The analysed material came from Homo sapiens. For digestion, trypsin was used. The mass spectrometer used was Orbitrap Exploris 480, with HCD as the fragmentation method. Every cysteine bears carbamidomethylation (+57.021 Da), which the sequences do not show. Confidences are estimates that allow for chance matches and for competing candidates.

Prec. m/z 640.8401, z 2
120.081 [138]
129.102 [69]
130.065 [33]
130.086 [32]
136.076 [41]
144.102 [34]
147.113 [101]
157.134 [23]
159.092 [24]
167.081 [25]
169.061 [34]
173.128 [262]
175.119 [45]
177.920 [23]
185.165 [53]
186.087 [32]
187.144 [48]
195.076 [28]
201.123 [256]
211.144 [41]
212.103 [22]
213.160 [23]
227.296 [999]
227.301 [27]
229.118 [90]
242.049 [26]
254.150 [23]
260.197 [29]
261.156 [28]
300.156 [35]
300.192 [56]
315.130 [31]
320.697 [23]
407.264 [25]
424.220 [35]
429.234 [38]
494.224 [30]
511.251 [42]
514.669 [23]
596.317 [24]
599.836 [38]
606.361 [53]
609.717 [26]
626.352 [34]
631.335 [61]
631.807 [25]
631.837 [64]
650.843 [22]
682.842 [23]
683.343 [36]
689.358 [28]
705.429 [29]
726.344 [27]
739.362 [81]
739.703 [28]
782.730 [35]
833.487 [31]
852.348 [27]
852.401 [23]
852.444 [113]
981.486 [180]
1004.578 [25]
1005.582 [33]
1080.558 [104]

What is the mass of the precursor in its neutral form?
1279.666 Da, where the mass equals 2 times (m/z − 1.00728).

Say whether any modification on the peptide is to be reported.
No, nothing to report.

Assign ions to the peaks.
{"173.128": "a2", "201.123": "b2", "981.486": "y8", "852.444": "y7", "1080.558": "y9", "147.113": "y1", "739.362": "y6", "129.102": "y1-H2O", "631.837": "prec-H2O++", "300.192": "b3", "511.251": "y4", "136.076": "immonium Y", "429.234": "b4", "424.220": "y3", "130.086": "y1-NH3", "494.224": "y4-NH3", "261.156": "y2"}

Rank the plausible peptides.
SLVELDLSYNK
Probability: 0.99

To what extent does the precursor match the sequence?
The theoretical value, m/z 640.8403, yields a relative error of -0.3 ppm.

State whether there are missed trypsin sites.
It has none.

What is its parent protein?
Lumican (LUM, P51884), residues 255 to 265.